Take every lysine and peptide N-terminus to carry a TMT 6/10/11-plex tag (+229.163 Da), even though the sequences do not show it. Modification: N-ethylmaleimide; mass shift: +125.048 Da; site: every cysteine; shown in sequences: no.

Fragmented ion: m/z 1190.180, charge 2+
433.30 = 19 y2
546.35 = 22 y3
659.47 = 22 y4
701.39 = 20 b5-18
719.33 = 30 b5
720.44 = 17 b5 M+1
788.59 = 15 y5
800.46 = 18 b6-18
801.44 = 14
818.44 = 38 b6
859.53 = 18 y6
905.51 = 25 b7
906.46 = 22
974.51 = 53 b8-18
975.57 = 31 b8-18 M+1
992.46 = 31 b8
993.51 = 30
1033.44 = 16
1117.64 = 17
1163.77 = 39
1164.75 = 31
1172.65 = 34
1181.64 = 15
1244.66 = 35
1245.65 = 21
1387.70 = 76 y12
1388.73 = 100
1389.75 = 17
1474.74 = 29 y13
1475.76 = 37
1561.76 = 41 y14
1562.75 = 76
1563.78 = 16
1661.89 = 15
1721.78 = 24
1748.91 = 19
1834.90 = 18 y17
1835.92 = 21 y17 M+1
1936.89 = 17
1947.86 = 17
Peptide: TLTSSVSSPSSGSLAELLGK (99%)
Molecular formula: C97[13C]8H181N23[15N]2O36
Theoretical neutral mass: 2378.3310 Da
Explained intensity: 47%
Bonds covered: 10 of 19
Taxon: Mus musculus
Observed mass: 2378.345 Da

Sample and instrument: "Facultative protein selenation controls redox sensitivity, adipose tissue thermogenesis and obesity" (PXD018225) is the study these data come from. The sample originates from Mus musculus. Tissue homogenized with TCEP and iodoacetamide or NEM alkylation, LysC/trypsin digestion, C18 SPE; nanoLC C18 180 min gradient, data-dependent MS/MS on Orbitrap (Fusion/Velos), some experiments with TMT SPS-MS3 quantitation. Peptides were generated by digestion with trypsin. Instrument = LTQ Orbitrap Velos; fragmentation = CID. Fragment m/z values are accurate only to about 0.5.